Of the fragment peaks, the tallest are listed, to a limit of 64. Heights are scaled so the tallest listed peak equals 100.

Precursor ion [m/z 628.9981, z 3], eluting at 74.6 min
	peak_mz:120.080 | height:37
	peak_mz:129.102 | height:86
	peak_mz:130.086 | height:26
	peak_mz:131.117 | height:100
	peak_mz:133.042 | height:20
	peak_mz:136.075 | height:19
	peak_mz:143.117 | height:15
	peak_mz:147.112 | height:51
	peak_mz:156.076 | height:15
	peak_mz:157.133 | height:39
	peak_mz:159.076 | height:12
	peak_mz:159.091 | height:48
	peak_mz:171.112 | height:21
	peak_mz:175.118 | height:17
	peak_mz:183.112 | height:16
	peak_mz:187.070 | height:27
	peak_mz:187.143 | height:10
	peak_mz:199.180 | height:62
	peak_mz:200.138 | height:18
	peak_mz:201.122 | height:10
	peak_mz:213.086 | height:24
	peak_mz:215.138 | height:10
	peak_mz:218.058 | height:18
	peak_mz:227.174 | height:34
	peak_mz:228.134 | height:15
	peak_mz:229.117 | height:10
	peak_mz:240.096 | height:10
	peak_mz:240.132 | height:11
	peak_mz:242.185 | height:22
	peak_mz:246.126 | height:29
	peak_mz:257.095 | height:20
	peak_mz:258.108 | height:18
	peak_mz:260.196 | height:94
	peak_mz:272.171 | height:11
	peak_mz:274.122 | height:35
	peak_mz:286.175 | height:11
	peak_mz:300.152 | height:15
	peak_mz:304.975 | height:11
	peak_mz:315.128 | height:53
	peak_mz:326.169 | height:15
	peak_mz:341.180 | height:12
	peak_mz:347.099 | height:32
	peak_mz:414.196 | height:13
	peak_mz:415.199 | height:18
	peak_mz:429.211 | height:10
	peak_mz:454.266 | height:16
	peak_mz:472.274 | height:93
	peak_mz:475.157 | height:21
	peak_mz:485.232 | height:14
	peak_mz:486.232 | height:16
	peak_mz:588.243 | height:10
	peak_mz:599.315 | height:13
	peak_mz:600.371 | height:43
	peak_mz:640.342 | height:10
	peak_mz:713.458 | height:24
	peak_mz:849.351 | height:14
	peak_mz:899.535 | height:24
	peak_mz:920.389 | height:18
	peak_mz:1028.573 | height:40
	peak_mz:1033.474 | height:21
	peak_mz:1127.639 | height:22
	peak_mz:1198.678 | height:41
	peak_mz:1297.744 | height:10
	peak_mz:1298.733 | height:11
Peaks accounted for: 129.102 y1-H2O; 130.086 y1-NH3; 133.042 imm C(cam); 147.112 y1; 159.091 imm W; 242.185 y2-H2O; 246.126 a2; 260.196 y2; 274.122 b2; 300.152 internal-AVE; 315.128 internal-GEQ; 326.169 internal-PDL; 341.180 internal-KPD; 347.099 internal-C[+57.0215]GE; 414.196 internal-GEQV; 415.199 internal-VEW; 429.211 internal-EWL; 454.266 y4-H2O; 472.274 y4; 475.157 internal-C[+57.0215]GEQ; 486.232 internal-AVEW; 588.243 b5; 600.371 y5; 713.458 y6; 899.535 y7; 1028.573 y8; 1127.639 y9; 1198.678 y10; 1297.744 y11
Best hit: LC[+57.0215]GEQVAVEWLKPDLK (prob. 0.99)
Calculated mass: 1883.9815 Da; Precursor mass error: -4.8 ppm; Explained intensity: 57%; Bond coverage: 11 of 15; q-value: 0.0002; Protein match: Dead end protein homolog 1 (Dnd1, Q6VY05); Protein positions: 206-221; Organism: Mus musculus

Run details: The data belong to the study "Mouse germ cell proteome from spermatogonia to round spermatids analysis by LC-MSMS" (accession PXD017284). The sample was taken from Mus musculus. The sample was digested using trypsin. The fragmentation method was HCD, and the measurements were made on Q Exactive HF.